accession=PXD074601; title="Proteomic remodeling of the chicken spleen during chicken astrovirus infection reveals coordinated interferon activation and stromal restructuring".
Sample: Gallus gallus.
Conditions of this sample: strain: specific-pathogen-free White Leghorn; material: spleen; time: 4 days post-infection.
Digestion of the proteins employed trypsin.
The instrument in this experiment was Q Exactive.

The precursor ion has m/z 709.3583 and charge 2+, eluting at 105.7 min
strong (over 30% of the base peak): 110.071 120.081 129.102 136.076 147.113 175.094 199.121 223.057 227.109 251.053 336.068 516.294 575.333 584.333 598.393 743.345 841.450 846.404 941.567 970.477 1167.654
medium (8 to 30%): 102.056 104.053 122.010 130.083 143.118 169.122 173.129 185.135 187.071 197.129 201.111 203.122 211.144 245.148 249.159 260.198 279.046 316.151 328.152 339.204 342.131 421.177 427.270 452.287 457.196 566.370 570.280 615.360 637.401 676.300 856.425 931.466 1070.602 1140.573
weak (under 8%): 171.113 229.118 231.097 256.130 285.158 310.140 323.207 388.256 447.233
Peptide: TC[Methylthio]PETEIPLQLK
Probability: 99%
Runners-up: n/a
Modified residues: methylthio (MMTS) blocking on C2 | Calculated monoisotopic mass: 1416.6993 Da | Bonds covered: 7 of 11 | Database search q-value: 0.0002 | Species: Gallus gallus | Order not fixed by the main ion series: T1-C2, T5-I7, P8-L9
Annotation:
immonium E 102.06
y1-H2O 129.10
y1 147.11
a2 223.06
b2 251.05
y2 260.20
internal PET-H2O 310.14
internal PET 328.15
internal PLQ 339.20
y3 388.26
internal IPLQ 452.29
internal PETE 457.20
internal PETEI 570.28
y10-H2O^2 575.33
y10^2 584.33
y5 598.39
y8 941.57
y9 1070.60
y10 1167.65